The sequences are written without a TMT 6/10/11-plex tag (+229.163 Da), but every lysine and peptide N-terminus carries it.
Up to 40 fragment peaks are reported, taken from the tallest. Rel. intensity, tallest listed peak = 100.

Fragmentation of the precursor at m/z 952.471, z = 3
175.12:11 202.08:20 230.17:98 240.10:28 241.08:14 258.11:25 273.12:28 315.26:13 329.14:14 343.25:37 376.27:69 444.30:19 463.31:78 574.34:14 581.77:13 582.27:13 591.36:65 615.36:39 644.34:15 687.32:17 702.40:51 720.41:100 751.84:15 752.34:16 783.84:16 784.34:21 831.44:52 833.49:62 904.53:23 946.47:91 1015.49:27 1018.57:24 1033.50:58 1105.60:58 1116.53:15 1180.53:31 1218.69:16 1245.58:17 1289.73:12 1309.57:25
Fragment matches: [(376.27, "y1 +K"), (463.31, "y2 +S"), (591.36, "y3 +Q"), (720.41, "y4 +E"), (833.49, "y5 +I"), (904.53, "y6 +A"), (1018.57, "y7 +N"), (1105.60, "y8 +S"), (1218.69, "y9 +I"), (1289.73, "y10 +A"), (343.25, "b1 +L"), (444.30, "b2 +T"), (615.36, "b4 +GN"), (702.40, "b5 +S"), (831.44, "b6 +E"), (946.47, "b7 +D"), (1033.50, "b8 +S"), (1180.53, "b9 +M[+15.9949]"), (1309.57, "b10 +E"), (574.34, "y3-NH3"), (1015.49, "b8-H2O"), (1116.53, "b9-CH4SO"), (1245.58, "b10-CH4SO"), (315.26, "a1"), (202.08, "internal NS"), (240.10, "internal EQ-H2O"), (258.11, "internal EQ"), (273.12, "internal TGN"), (329.14, "internal QEA"), (230.17, "cleaved tag")]
Call: LTGNSEDSM[+15.9949]EQEAISNAIEQSK
Estimated probability: 0.99
Modified residues: oxidation on M9
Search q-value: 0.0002
Protein match: AT13091p (rngo, Q9VXF9)
Order not fixed by the main ion series: G3-N4, Q11-E12

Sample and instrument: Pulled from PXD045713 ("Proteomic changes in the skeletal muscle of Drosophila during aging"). Source organism: Drosophila melanogaster. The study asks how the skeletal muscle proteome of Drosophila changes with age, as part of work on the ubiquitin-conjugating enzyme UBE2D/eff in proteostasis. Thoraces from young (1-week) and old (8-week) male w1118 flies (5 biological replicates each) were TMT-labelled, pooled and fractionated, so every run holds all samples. The sample: run type: fraction series; strain: w1118; material: thorax (skeletal muscle), male; mixed conditions: age 1 week and 8 weeks; fraction: 5. Protein cleavage by trypsin. Run on Orbitrap Fusion, fragmented with HCD.